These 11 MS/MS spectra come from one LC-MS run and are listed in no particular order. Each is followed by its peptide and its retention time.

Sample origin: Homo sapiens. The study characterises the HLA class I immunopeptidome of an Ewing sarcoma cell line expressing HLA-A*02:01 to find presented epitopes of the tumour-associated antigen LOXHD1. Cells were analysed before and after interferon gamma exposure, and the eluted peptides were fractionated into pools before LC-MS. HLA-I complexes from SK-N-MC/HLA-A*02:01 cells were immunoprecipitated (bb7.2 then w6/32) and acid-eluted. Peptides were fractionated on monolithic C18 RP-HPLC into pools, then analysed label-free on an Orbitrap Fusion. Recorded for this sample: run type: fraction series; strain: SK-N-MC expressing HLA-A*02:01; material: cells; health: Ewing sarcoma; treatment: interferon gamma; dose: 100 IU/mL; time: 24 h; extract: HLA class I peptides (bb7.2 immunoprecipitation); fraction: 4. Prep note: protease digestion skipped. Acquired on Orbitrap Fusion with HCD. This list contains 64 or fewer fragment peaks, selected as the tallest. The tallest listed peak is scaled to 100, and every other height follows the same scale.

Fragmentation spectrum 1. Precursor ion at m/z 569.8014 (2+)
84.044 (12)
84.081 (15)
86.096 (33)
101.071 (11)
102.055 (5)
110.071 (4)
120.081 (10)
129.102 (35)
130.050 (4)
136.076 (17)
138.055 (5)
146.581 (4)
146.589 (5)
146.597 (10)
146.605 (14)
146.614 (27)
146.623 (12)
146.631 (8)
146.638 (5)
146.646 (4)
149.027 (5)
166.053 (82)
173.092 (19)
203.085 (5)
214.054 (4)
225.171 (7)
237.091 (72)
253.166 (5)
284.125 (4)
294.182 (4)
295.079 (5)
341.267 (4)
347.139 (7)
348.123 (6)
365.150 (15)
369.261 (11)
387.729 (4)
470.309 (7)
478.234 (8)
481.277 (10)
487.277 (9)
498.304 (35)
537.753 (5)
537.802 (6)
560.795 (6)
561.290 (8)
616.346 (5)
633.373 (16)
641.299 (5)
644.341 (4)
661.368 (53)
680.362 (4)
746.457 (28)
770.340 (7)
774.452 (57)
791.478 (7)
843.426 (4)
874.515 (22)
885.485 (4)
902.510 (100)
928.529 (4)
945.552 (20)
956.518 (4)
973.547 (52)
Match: RLVEYLQAM[Oxidation]
Confidence in the match: high
Matched peaks:
84.044 immonium E-18
86.096 immonium L/I
101.071 immonium Q
102.055 immonium E
136.076 immonium Y
166.053 y1
173.092 y2-64
237.091 y2
253.166 b2-17
341.267 a3
347.139 y3-18
348.123 y3-17
365.150 y3
369.261 b3
387.729 b6^2
470.309 a4
478.234 y4
481.277 b4-17
487.277 b8^2
498.304 b4
537.802 precursor-64^2
560.795 precursor-18^2
561.290 precursor-17^2
633.373 a5
641.299 y5
644.341 b5-17
661.368 b5
746.457 a6
770.340 y6
774.452 b6
874.515 a7
885.485 b7-17
902.510 b7
945.552 a8
956.518 b8-17
973.547 b8
Retention time: 56.1 min

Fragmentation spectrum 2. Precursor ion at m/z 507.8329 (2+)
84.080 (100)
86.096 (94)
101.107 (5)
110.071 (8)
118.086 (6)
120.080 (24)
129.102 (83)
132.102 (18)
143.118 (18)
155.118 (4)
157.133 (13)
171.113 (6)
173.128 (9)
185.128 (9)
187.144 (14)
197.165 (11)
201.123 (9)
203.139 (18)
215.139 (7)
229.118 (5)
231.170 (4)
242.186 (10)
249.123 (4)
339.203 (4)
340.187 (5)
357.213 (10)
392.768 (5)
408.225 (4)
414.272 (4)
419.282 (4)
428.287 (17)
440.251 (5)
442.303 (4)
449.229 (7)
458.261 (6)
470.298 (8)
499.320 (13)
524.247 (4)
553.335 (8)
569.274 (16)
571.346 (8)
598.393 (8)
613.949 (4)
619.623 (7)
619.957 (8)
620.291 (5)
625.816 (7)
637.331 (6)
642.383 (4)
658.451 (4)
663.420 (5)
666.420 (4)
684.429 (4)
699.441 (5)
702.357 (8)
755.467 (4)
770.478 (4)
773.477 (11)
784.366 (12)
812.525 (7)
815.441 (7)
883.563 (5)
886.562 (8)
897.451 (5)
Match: KLDLKTIAL
Confidence in the match: high
Matched peaks:
84.080 immonium K-17
86.096 immonium L/I
101.107 a1
132.102 y1
185.128 y2-18
203.139 y2
242.186 b2
339.203 b3-18
340.187 b3-17
357.213 b3
414.272 int. KTIA
442.303 a4
458.261 int. DLKT
470.298 b4
499.320 precursor-17^2
598.393 b5
658.451 y6
699.441 b6
755.467 y7-18
773.477 y7
812.525 b7
883.563 b8
886.562 y8
Looks chimeric with: SLHDAIM[Oxidation]IV/2 at m/z 507.77, with y1 118.086, b2 201.123, y2 231.170, b5 524.247, b6 637.331, b7 784.366, b8 897.451
Retention time: 65.1 min

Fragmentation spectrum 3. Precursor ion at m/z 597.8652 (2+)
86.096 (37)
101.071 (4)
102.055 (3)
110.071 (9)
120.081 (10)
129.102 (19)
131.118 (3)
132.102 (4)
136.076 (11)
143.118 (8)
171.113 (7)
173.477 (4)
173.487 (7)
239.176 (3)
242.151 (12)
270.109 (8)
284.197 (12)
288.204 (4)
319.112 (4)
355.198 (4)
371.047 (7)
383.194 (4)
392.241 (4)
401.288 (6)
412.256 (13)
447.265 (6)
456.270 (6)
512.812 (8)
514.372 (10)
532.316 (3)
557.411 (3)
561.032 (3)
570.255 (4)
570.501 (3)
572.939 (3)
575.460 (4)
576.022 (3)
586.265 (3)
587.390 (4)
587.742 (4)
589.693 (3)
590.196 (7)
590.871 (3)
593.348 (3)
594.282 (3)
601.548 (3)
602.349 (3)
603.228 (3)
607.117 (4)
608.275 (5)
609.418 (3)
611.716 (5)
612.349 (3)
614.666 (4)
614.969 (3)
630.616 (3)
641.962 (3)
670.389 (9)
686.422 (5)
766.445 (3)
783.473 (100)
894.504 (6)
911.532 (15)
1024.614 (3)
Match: GLIQPGDIIRL
Confidence in the match: high
Matched peaks:
86.096 immonium L/I
101.071 immonium Q
132.102 y1
143.118 a2
171.113 b2
242.151 int. IQ
270.109 int. PGD
284.197 b3
288.204 y2
383.194 int. PGDI
392.241 y7^2
401.288 y3
412.256 b4
447.265 y8-18^2
456.270 y8^2
512.812 y9^2
514.372 y4
532.316 b10^2
686.422 y6
766.445 y7-17
783.473 y7
894.504 y8-17
911.532 y8
1024.614 y9
Retention time: 88.7 min

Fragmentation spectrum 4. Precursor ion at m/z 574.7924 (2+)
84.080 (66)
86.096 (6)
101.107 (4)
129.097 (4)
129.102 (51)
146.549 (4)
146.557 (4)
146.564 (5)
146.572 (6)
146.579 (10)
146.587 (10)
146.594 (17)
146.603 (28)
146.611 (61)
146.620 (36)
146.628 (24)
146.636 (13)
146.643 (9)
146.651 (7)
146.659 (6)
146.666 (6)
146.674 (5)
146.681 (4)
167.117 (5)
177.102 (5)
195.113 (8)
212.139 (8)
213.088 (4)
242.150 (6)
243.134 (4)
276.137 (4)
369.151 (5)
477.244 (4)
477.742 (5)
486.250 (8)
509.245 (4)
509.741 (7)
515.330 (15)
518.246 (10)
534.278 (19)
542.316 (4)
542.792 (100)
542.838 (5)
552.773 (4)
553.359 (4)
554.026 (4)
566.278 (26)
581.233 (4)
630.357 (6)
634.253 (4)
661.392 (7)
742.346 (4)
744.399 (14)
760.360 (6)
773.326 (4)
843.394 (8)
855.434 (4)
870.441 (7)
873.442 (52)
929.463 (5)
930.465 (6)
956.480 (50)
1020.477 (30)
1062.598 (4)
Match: KM[Oxidation]ENDRVQL
Confidence in the match: high
Matched peaks:
84.080 immonium K-17
86.096 immonium L/I
101.107 a1
212.139 b2-64
242.150 y2-18
243.134 y2-17
276.137 b2
509.245 b8^2
515.330 y4
542.792 precursor-64^2
566.278 precursor-17^2
630.357 y5
634.253 b5
744.399 y6
773.326 b6-17
855.434 y7-18
873.442 y7
956.480 y8-64
1020.477 y8
Retention time: 26.8 min

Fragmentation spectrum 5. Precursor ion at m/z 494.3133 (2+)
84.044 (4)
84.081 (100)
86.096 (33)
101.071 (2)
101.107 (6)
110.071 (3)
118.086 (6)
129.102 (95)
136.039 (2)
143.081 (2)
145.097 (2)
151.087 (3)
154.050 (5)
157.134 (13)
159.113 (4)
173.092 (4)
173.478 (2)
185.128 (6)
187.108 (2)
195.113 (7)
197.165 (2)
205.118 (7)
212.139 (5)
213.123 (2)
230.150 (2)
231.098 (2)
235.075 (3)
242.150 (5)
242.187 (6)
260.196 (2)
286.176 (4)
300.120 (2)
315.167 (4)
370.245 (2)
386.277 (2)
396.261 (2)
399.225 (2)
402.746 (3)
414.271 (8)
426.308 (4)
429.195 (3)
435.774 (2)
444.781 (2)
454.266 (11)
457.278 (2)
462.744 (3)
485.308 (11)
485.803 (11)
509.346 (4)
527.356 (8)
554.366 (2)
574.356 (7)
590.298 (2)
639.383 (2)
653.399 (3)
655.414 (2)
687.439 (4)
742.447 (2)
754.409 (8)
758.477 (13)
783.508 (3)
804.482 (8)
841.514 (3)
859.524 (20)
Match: KTAIKIQSV
Confidence in the match: high
Matched peaks:
84.044 immonium Q-17
84.081 immonium K-17
86.096 immonium L/I
101.071 immonium Q
101.107 a1
118.086 y1
187.108 y2-18
205.118 y2
212.139 b2-18
213.123 b2-17
230.150 b2
286.176 int. TAI
315.167 y3-18
370.245 int. KIQ
386.277 a4
396.261 b4-18
414.271 b4
426.308 int. AIKI
435.774 b8^2
457.278 int. KIQS
485.308 precursor-18^2
485.803 precursor-17^2
574.356 y5
687.439 y6
758.477 y7
783.508 b7
841.514 y8-18
859.524 y8
Retention time: 31.5 min

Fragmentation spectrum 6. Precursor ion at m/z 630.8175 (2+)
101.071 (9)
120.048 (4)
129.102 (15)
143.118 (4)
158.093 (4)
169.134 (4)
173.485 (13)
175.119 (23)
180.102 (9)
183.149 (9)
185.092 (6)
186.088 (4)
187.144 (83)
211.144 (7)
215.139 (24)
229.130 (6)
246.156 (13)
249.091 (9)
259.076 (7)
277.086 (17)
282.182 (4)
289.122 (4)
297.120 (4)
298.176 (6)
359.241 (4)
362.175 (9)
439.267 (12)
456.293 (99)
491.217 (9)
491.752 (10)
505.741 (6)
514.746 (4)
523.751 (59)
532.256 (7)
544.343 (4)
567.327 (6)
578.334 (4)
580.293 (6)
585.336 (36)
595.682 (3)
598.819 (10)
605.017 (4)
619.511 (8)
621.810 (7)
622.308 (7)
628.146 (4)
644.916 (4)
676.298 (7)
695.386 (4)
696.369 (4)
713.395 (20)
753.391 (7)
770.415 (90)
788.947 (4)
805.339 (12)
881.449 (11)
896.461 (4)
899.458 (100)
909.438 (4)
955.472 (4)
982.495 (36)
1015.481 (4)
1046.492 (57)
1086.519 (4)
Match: TLM[Oxidation]EGQEPIAR
Confidence in the match: high
Matched peaks:
101.071 immonium Q
158.093 y1-17
175.119 y1
183.149 int. PI-28
186.088 int. GQ
187.144 a2
211.144 int. PI
215.139 b2
229.130 y2-17
246.156 y2
249.091 int. M[Oxidation]E-28
259.076 int. M[Oxidation]E-18
277.086 int. M[Oxidation]E
282.182 int. PIA
298.176 b3-64
359.241 y3
362.175 b3
439.267 y4-17
456.293 y4
491.217 b4
491.752 y9-64^2
514.746 y9-18^2
523.751 y9^2
567.327 y5-18
580.293 y10^2
585.336 y5
598.819 precursor-64^2
621.810 precursor-18^2
622.308 precursor-17^2
676.298 b6
695.386 y6-18
696.369 y6-17
713.395 y6
753.391 y7-17
770.415 y7
805.339 b7
881.449 y8-18
899.458 y8
982.495 y9-64
1015.481 b9
1046.492 y9
1086.519 b10
Retention time: 33.1 min

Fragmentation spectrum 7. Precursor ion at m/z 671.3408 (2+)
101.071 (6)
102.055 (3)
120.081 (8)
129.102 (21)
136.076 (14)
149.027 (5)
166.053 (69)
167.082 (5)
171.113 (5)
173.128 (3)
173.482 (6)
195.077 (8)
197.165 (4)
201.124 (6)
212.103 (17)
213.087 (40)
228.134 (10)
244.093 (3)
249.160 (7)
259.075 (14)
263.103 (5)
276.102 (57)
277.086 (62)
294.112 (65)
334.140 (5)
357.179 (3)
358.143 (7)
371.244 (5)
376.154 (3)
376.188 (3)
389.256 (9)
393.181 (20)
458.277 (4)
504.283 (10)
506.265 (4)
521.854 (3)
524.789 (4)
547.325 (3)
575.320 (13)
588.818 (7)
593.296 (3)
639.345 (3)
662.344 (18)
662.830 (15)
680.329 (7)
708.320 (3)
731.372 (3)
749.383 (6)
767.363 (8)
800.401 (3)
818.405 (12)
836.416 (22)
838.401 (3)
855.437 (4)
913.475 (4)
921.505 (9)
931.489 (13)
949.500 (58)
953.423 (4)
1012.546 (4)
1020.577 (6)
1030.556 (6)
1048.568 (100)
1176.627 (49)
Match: KLFDASSSLVQM[Oxidation]
Confidence in the match: high
Matched peaks:
101.071 immonium Q
102.055 y1-64
120.081 immonium F
166.053 y1
173.128 int. SL-28
201.124 int. SL
228.134 int. VQ
263.103 int. FD
276.102 y2-18
277.086 y2-17
294.112 y2
334.140 int. FDA
371.244 b3-18
376.154 y3-17
376.188 int. LFD
389.256 b3
393.181 y3
504.283 b4
506.265 y4
524.789 b10^2
547.325 a5
575.320 b5
588.818 b11^2
593.296 y5
639.345 precursor-64^2
662.830 precursor-17^2
680.329 y6
731.372 b7-18
749.383 b7
767.363 y7
818.405 b8-18
836.416 b8
838.401 y8
921.505 a9
931.489 b9-18
949.500 b9
953.423 y9
1020.577 a10
1030.556 b10-18
1048.568 b10
1176.627 b11
Retention time: 63.7 min

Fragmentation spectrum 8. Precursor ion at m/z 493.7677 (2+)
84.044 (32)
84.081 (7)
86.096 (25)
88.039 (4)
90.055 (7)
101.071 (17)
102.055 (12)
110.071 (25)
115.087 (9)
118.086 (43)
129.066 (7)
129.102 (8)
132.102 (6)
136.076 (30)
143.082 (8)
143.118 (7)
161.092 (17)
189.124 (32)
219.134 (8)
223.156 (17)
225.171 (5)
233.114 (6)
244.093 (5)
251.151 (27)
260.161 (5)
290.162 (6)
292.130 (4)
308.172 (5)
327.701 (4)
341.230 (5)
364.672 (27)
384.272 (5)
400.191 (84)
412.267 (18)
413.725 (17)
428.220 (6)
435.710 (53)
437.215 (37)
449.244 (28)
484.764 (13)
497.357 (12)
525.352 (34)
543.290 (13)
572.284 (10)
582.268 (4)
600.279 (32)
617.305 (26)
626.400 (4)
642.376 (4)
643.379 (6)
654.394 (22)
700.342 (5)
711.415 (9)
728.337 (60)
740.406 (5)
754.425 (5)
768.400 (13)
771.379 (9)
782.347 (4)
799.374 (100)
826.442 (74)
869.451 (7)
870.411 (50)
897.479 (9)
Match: RLAALEGDAA
Confidence in the match: high
Matched peaks:
84.044 immonium E-18
86.096 immonium L/I
88.039 immonium D
90.055 y1
102.055 immonium E
143.082 y2-18
161.092 y2
244.093 int. GDA
327.701 b6^2
341.230 b3
384.272 a4
412.267 b4
413.725 b8^2
449.244 b9^2
484.764 precursor-18^2
497.357 a5
525.352 b5
626.400 a6
654.394 b6
711.415 b7
826.442 b8
897.479 b9
Looks chimeric with: HLGEYQAAV/2 at m/z 494.25, with y1 118.086, y2 189.124, b2 251.151, y3 260.161, b3 308.172, b4 437.215, b5 600.279, b6 728.337, b7 799.374, b8 870.411
Retention time: 41.8 min

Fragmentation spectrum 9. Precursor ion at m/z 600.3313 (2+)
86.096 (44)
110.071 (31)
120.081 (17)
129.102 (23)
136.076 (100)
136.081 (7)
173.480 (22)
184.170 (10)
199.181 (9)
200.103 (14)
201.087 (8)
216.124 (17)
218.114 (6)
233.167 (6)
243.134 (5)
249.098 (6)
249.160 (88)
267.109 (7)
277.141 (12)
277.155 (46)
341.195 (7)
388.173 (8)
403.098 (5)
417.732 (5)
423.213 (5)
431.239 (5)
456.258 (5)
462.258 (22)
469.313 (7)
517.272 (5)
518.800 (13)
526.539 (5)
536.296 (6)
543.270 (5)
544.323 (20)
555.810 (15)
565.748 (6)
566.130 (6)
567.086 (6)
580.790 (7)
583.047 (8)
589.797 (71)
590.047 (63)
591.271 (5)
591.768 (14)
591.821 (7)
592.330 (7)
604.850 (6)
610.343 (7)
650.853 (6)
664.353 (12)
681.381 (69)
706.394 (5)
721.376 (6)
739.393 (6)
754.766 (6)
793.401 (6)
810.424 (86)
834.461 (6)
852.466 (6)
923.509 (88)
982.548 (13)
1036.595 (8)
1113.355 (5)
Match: YLIEHRVAQA
Confidence in the match: high
Matched peaks:
86.096 immonium L/I
110.071 immonium H
136.076 immonium Y
200.103 y2-18
201.087 y2-17
218.114 y2
243.134 int. IE
249.098 int. EH-18
249.160 a2
267.109 int. EH
277.155 b2
341.195 y6^2
423.213 int. EHR
456.258 b7^2
462.258 y8^2
518.800 y9^2
536.296 int. IEHR
544.323 y5
555.810 b9^2
591.821 precursor-17^2
664.353 y6-17
681.381 y6
793.401 y7-17
810.424 y7
923.509 y8
982.548 b8
1036.595 y9
Retention time: 36.3 min

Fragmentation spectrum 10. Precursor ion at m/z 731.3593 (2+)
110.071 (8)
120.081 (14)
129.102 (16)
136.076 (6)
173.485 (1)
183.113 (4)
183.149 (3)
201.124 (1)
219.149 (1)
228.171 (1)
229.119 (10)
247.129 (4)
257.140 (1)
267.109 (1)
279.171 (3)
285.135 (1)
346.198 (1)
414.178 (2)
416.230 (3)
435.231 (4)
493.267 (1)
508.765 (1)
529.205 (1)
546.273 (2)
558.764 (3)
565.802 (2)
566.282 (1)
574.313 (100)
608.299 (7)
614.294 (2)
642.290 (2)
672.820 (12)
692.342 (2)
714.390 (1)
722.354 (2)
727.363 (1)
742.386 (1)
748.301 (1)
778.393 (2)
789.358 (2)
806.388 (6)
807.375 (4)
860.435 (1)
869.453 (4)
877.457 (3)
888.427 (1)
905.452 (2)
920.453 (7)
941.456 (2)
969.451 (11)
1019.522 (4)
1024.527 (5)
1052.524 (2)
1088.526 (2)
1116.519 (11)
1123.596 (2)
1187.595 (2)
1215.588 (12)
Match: RLM[Oxidation]EPYYFVEV
Confidence in the match: high
Matched peaks:
120.081 immonium F
136.076 immonium Y
229.119 y2-18
247.129 y2
346.198 y3
493.267 y4
546.273 b4
558.764 b8^2
608.299 b9^2
672.820 b10^2
722.354 precursor-18^2
742.386 b6-64
778.393 a6
789.358 b6-17
806.388 b6
905.452 b7-64
941.456 a7
969.451 b7
1052.524 b8-64
1088.526 a8
1116.519 b8
1187.595 a9
1215.588 b9
Retention time: 80.9 min

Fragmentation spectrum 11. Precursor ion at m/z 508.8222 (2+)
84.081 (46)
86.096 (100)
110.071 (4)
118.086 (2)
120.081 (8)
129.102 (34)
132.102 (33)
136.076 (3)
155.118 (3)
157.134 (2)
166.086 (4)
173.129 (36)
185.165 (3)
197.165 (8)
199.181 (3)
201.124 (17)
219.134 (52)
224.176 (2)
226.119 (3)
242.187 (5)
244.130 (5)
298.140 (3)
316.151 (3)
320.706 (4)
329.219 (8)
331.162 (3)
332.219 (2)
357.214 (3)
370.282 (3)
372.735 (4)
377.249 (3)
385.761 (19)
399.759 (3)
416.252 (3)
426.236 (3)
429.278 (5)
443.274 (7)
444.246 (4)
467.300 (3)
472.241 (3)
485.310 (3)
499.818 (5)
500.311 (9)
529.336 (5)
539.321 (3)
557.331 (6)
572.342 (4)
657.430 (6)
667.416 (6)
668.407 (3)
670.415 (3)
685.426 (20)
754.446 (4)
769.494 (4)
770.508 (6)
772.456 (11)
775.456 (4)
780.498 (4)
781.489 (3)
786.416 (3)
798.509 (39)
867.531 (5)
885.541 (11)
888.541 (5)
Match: KLKDSILSI
Confidence in the match: high
Matched peaks:
84.081 immonium K-17
86.096 immonium L/I
132.102 y1
201.124 y2-18
219.134 y2
224.176 b2-18
242.187 b2
244.130 int. KD
298.140 int. DSI-18
316.151 int. DSI
331.162 int. KDS
332.219 y3
357.214 int. LKD
370.282 b3
399.759 b7^2
443.274 b8^2
444.246 int. LKDS
467.300 b4-18
485.310 b4
499.818 precursor-18^2
500.311 precursor-17^2
572.342 b5
657.430 a6
667.416 b6-18
685.426 b6
775.456 y7
780.498 b7-18
781.489 b7-17
798.509 b7
867.531 b8-18
885.541 b8
888.541 y8
Retention time: 58.9 min